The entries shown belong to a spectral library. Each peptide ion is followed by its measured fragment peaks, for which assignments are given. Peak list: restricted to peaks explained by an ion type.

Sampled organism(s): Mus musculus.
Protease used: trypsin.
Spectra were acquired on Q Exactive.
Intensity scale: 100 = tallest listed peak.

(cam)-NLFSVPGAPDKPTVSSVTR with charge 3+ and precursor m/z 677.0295
(144.08,9.3) "a1";(155.08,11.6) "int. PG";(172.07,14.0) "b1";(175.12,8.8) "y1";(213.09,3.2) "int. PD";(217.10,2.2) "int. FS-H2O"
(226.12,15.1) "int. PGA";(235.11,3.4) "int. FS";(257.16,62.5) "a2";(268.13,3.9) "b2-NH3";(285.16,32.1) "b2";(323.17,7.4) "int. PGAP"
(341.18,12.8) "int. PDK";(415.20,2.7) "b3-NH3";(432.22,2.8) "b3";(438.20,4.5) "int. PGAPD";(487.78,4.9) "y9++";(501.24,3.4) "b4-H2O"
(566.29,11.9) "int. PGAPDK";(593.82,11.9) "y11++";(594.33,13.0) "y11++ isotope";(629.34,8.9) "y12++";(657.85,4.2) "y13++";(706.38,100.0) "y14++"
(755.92,10.1) "y15++";(756.42,11.0) "y15++ isotope";(846.47,61.8) "y8";(872.97,16.3) "y17++";(873.47,19.1) "y17++ isotope";(974.56,19.9) "y9"
(1186.64,45.6) "y11";(1314.70,4.5) "y13";(1411.75,14.9) "y14"
Match probability: 0.85

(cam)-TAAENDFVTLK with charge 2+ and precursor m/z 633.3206
(130.09,6.1) "y1-NH3";(131.08,39.0) "a1";(147.11,13.5) "y1";(187.14,17.4) "int. TL-CO";(201.09,6.5) "int. AE";(201.12,5.3) "int. VT"
(202.12,100.0) "a2";(212.10,15.2) "b2-H2O";(215.14,8.2) "int. TL";(230.08,2.5) "int. ND";(230.11,51.6) "b2";(260.20,10.2) "y2"
(263.10,2.9) "int. DF";(301.15,8.1) "b3";(315.13,2.3) "int. AEN";(341.11,3.1) "int. END-H2O";(359.12,3.7) "int. END";(361.24,39.2) "y3"
(377.15,13.6) "int. NDF";(430.16,10.9) "int. AEND";(460.31,12.3) "y4";(476.21,5.0) "int. NDFV";(506.19,2.4) "int. ENDF";(607.38,20.2) "y5"
(659.26,5.6) "b6";(722.41,10.1) "y6";(836.45,21.5) "y7";(947.48,6.1) "y8-H2O";(965.49,31.7) "y8";(1019.51,2.4) "y9-NH3"
(1036.53,87.7) "y9";(1107.57,23.4) "y10"
Match probability: 0.85